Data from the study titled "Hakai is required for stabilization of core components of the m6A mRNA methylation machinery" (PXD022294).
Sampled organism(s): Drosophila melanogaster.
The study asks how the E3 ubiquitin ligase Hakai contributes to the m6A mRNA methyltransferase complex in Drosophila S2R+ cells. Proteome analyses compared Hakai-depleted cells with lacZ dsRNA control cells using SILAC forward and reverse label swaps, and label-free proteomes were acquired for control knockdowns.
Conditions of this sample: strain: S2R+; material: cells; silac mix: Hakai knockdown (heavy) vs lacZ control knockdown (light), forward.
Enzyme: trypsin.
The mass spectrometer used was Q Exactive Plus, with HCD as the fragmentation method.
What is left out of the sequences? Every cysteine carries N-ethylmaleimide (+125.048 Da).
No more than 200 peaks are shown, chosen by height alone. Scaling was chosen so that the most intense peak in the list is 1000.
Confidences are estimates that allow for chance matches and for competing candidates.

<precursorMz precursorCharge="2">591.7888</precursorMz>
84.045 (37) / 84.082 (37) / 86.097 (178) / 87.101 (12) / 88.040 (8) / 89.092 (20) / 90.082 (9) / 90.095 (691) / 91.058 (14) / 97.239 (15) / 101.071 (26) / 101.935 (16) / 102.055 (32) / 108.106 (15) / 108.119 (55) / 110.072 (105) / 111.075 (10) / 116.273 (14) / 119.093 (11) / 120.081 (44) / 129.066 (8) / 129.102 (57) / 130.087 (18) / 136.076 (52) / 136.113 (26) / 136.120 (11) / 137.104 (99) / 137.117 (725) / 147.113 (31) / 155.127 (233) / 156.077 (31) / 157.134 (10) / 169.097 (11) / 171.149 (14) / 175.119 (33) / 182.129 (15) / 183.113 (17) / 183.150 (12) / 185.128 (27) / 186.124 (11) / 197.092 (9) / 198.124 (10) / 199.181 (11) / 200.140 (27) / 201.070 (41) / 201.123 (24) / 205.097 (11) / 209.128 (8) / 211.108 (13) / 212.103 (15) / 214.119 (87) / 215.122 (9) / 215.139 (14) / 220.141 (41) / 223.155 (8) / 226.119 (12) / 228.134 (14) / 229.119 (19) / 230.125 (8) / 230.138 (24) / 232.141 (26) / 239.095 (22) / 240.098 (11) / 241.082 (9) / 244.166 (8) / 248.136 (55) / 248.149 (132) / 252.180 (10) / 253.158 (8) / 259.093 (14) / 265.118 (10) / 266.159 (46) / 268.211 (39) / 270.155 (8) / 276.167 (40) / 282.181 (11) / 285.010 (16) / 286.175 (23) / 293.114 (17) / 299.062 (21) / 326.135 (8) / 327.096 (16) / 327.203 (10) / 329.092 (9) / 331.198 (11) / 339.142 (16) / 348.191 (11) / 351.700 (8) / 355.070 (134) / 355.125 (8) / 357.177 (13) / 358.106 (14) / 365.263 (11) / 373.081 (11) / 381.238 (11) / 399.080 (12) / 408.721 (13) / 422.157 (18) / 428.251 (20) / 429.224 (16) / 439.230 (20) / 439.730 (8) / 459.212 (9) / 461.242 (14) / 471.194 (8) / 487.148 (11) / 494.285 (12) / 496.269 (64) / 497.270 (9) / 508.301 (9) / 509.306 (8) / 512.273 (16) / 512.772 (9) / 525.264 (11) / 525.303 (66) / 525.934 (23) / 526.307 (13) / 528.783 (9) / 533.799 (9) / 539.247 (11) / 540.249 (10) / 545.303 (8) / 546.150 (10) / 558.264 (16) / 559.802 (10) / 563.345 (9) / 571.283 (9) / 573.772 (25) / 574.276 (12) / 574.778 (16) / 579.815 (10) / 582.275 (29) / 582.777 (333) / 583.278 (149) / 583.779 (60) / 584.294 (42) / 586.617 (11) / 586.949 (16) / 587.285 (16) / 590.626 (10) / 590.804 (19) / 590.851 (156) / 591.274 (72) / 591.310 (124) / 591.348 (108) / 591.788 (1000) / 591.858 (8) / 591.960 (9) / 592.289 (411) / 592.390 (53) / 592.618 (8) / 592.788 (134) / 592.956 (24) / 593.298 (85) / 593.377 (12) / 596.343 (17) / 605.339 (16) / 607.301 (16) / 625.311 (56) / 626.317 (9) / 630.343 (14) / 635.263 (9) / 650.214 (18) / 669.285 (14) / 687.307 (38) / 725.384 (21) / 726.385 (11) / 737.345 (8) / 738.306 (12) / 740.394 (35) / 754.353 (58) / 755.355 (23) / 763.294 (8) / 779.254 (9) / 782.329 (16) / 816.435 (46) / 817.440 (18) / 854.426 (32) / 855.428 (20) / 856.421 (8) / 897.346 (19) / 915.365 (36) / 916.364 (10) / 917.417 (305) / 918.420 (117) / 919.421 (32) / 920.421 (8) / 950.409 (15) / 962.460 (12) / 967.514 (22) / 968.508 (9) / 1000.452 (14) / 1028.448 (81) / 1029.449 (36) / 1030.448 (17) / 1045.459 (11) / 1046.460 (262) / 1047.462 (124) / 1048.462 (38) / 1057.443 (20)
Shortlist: {"K(+8.01)EYEECIK(+8.01)": "99%"}
PTMs: a heavy SILAC label on K1 and a heavy SILAC label on K8
Chemical formula: C39[13C]12H79N7[15N]4O18S
Monoisotopic mass: 1181.5609 Da
Precursor mass error: +1.8 ppm
Cleavages seen: 7 of 7
Protein: Stress-induced-phosphoprotein 1 (Stip1, Q9VPN5)
Location: 223-230
Explained peaks: [(84.05, "immonium E-H2O"), (86.10, "immonium L/I"), (87.10, "immonium L/I 13C"), (102.06, "immonium E"), (136.08, "immonium Y"), (137.12, "y1-H2O"), (155.13, "y1"), (248.15, "b2-H2O"), (266.16, "b2"), (268.21, "y2"), (422.16, "EYE internal"), (429.22, "b3"), (459.21, "y6^2+"), (471.19, "ECI internal"), (487.15, "EEC internal"), (496.27, "y3"), (497.27, "y3 13C"), (558.26, "b4"), (582.78, "precursor-H2O^2+"), (583.28, "precursor-H2O^2+ 13C"), (583.78, "precursor-H2O^2+ 13C2"), (591.79, "precursor^2+"), (592.29, "precursor^2+ 13C"), (592.79, "precursor^2+ 13C2"), (607.30, "y4-H2O"), (625.31, "y4"), (626.32, "y4 13C"), (650.21, "YEEC internal"), (687.31, "b5"), (754.35, "y5"), (755.36, "y5 13C"), (897.35, "b6-H2O"), (915.37, "b6"), (916.36, "b6 13C"), (917.42, "y6"), (918.42, "y6 13C"), (919.42, "y6 13C2"), (920.42, "y6 13C3"), (1000.45, "a7"), (1028.45, "b7"), (1029.45, "b7 13C"), (1030.45, "b7 13C2"), (1046.46, "y7"), (1047.46, "y7 13C"), (1048.46, "y7 13C2")]